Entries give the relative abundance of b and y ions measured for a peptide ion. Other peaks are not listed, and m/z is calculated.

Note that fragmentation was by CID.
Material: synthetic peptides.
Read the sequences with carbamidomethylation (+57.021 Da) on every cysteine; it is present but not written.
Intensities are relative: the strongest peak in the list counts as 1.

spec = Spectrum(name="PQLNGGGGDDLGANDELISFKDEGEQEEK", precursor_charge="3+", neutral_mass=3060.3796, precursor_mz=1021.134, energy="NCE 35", mzs=[339.203,360.164,405.198,453.246,510.267,533.257,546.246,567.289,624.310,662.299,663.296,681.331,719.321,776.380,796.358,840.902,848.363,898.415,911.385,955.437,963.390,990.955,1024.469,1076.008,1081.491,1091.485,1107.519,1133.521,1152.528,1172.040,1191.035,1200.551,1219.546,1238.554,1248.056,1266.571,1276.567,1305.078,1325.586,1362.099,1381.598,1393.623,1418.641,1438.670,1458.144,1482.671,1510.641,1551.754,1623.724,1680.796,1736.809,1795.823,1823.841,1909.866,1970.909], intensities=[0.08,0.01,0.01,0.06,0.06,0.11,0.05,0.09,0.03,0.02,0.12,0.03,0.13,0.15,0.11,0.14,0.27,0.18,0.16,0.24,0.26,0.24,0.10,0.41,0.14,0.19,0.12,0.40,0.33,0.12,0.06,0.07,0.14,0.18,0.32,0.20,0.24,0.31,0.41,0.40,0.09,0.21,1.00,0.12,0.08,0.05,0.07,0.08,0.04,0.02,0.07,0.09,0.03,0.03,0.01], ann=["b3","y6^2","y3","b4","b5","y4","y9^2","b6","b7","y5","y11^2","b8","y6","y13^2","b9","y14^2","y7","y15^2","b10","y16^2","y8","y17^2","b11","y19^2","b12","y9","b22^2","y20^2","b13","b23^2","y21^2","b24^2","y22^2","y10","y23^2","b14","y24^2","y25^2","y11","y26^2","b15","b27^2","y27^2","y12","b28^2","y28^2","b16","y13","b17","y14","b18","y15","b19","y16","b20"])

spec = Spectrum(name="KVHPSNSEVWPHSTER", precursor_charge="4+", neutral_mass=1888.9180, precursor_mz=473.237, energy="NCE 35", mzs=[175.119,183.118,183.776,203.108,210.438,221.791,228.171,250.801,275.161,293.815,304.162,315.154,326.838,332.182,363.680,365.230,375.698,388.865,405.209,409.863,421.216,440.220,447.878,456.720,462.282,466.902,476.888,489.754,492.241,495.913,506.254,509.239,549.314,554.925,570.775,582.793,587.948,614.291,629.300,631.320,663.357,671.313,714.829,726.353,743.365,750.389,763.355,879.432,881.419,912.432,978.500,1011.501,1140.543,1164.580,1227.575], intensities=[0.02,0.01,0.01,0.01,0.01,0.01,0.01,0.01,0.04,0.02,0.01,0.09,0.01,0.02,0.16,0.18,0.04,0.01,0.01,0.04,0.02,0.07,0.04,0.16,0.02,0.20,0.01,0.03,0.09,0.01,0.15,1.00,0.04,0.05,0.08,0.05,0.07,0.16,0.05,0.01,0.03,0.20,0.02,0.13,0.01,0.01,0.04,0.01,0.01,0.03,0.01,0.01,0.01,0.01,0.01], ann=["y1","b3^2","b5^3","y3^2","y5^3","b6^3","b2","b7^3","b5^2","b8^3","y2","y5^2","b9^3","b6^2","y6^2","b3","b7^2","b10^3","y3","y10^3","b11^3","b8^2","y11^3","y7^2","b4","b12^3","y12^3","b9^2","y4","b13^3","y8^2","y13^3","b5","y14^3","y9^2","b10^2","y15^3","y10^2","y5","b11^2","b6","y11^2","y12^2","y6","b13^2","b7","y13^2","b8","y15^2","y7","b9","y8","y9","b10","y10"])

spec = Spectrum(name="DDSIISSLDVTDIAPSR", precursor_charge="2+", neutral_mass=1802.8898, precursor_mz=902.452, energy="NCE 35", mzs=[262.151,318.093,359.204,430.241,431.177,543.325,544.261,587.309,631.293,658.352,687.367,718.325,759.400,787.425,831.409,844.939,858.468,946.436,973.495,1045.505,1086.579,1146.552,1173.611,1260.643,1261.579,1373.727,1374.663,1445.701,1486.811,1542.753,1573.843,1629.785], intensities=[0.01,0.03,0.94,1.00,0.23,0.12,0.15,0.04,0.08,0.57,0.02,0.08,0.58,0.02,0.16,0.01,0.20,0.10,0.70,0.25,0.27,0.22,0.30,0.58,0.36,0.23,0.87,0.84,0.01,0.01,0.01,0.02], ann=["y2","b3","y3","y4","b4","y5","b5","y11^2","b6","y6","y13^2","b7","y7","y15^2","b8","y16^2","y8","b9","y9","b10","y10","b11","y11","y12","b12","y13","b13","b14","y14","b15","y15","b16"])

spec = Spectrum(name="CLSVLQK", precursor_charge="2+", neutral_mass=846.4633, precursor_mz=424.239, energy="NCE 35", mzs=[147.113,244.166,274.122,275.171,287.682,344.224,361.154,388.255,460.222,487.324,573.307,574.356,687.440,701.365], intensities=[0.05,0.01,0.23,0.07,0.01,0.02,0.06,0.14,0.01,0.08,0.04,1.00,0.03,0.04], ann=["y1","y4^2","b2","y2","y5^2","y6^2","b3","y3","b4","y4","b5","y5","y6","b6"])

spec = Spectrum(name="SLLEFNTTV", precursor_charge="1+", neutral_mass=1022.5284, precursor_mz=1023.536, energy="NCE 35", mzs=[314.207,320.182,434.225,443.250,581.293,590.318,704.361,710.336,805.409,823.420,906.457,936.504], intensities=[0.02,0.01,0.03,0.06,0.20,0.24,0.28,0.15,0.87,0.27,1.00,0.01], ann=["b3","y3","y4","b4","y5","b5","b6","y6","b7","y7","b8","y8"])

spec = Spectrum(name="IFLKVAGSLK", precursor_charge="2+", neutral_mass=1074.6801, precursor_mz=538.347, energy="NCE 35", mzs=[238.147,260.197,261.160,301.207,347.229,351.729,365.237,374.244,404.250,408.271,408.753,465.295,475.287,481.805,502.339,574.356,601.407,672.444,702.451,729.466,815.535,816.498,929.582,962.603], intensities=[0.01,0.04,0.46,0.01,0.03,0.05,0.01,0.10,0.14,0.43,0.43,0.01,0.33,0.75,0.05,0.77,0.11,0.09,0.67,0.02,1.00,0.43,0.11,0.07], ann=["y5^2","y2","b2","b5^2","y3","y7^2","b7^2","b3","y4","y8^2","b8^2","b9^2","y5","y9^2","b4","y6","b5","b6","y7","b7","y8","b8","b9","y9"])

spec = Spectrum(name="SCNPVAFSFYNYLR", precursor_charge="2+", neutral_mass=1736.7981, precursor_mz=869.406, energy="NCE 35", mzs=[248.070,288.203,362.113,451.266,459.166,555.274,558.234,565.309,629.271,640.327,688.854,728.373,745.875,776.340,825.890,875.441,962.473,1010.440,1109.542,1173.503,1180.579,1279.647,1287.546,1376.700,1450.610,1490.743,1563.694], intensities=[0.03,0.03,0.05,0.07,0.02,0.01,0.07,0.17,0.19,0.01,0.13,0.23,0.23,0.34,0.01,0.20,1.00,0.07,0.80,0.08,0.56,0.06,0.05,0.61,0.05,0.15,0.06], ann=["b2","y2","b3","y3","b4","y8^2","b5","y4","b6","y10^2","y11^2","y5","y12^2","b7","y13^2","y6","y7","b9","y8","b10","y9","y10","b11","y11","b12","y12","b13"])

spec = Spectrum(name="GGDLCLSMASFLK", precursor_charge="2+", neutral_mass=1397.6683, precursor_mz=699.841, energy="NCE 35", mzs=[230.077,260.197,343.161,392.207,407.265,494.297,503.192,528.764,565.334,585.307,616.276,642.820,671.331,703.308,783.407,834.348,896.491,905.386,992.418,1056.522,1139.486,1169.606,1252.570,1284.633], intensities=[0.03,0.05,0.12,0.01,0.17,0.53,0.25,0.05,0.31,0.18,0.49,0.04,0.01,0.01,1.00,0.13,0.69,0.31,0.13,0.84,0.05,0.03,0.21,0.01], ann=["b3","y2","b4","y7^2","y3","y4","b5","y9^2","y5","y10^2","b6","y11^2","y12^2","b7","y7","b8","y8","b9","b10","y9","b11","y10","b12","y11"])

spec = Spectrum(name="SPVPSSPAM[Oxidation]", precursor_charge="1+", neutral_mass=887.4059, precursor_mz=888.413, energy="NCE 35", mzs=[284.160,334.143,381.213,421.175,468.245,508.207,555.277,605.260,652.330,704.328,723.367,801.381], intensities=[0.01,0.20,0.01,0.10,0.01,0.01,0.14,1.00,0.01,0.10,0.09,0.01], ann=["b3","y3","b4","y4","b5","y5","b6","y6","b7","y7","b8","y8"])